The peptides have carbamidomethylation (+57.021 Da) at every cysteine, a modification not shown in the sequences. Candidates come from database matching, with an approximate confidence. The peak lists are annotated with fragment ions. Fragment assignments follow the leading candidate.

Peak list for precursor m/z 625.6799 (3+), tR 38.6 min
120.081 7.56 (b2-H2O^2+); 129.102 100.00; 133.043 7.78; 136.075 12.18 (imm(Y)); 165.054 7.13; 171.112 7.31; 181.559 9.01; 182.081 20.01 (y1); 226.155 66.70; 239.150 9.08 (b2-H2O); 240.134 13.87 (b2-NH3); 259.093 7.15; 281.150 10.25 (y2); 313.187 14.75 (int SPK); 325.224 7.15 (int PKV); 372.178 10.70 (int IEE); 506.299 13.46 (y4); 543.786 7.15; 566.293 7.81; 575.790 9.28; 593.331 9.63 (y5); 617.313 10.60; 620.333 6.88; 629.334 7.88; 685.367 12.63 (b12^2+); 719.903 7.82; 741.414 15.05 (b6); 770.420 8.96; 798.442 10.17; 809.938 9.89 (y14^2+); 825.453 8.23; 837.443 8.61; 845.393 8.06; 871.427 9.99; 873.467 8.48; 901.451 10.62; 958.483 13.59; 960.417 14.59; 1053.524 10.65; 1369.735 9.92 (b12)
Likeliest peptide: KQIEELKGQEVSPKVY
Estimated probability: 90%
Could also be: nothing close
PTMs: none
Calculated monoisotopic mass: 1874.0149 Da
Precursor mass error: +1.6 ppm
Matched intensity: 32%
Cleavages seen: 6 of 15
From protein: Ubiquitin carboxyl-terminal hydrolase isozyme L1 (UCHL1, P09936)
Residues: 65-80
Cleavage: one end was not made by the enzyme
Order taken from the database: K1-Q2, I3-L6, K7-V11, P13-K14

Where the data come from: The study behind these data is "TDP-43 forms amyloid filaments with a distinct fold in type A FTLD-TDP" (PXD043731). Sample source (organism): Homo sapiens. Enzymatic digestion was performed using chymotrypsin. Setup: Orbitrap Eclipse, HCD.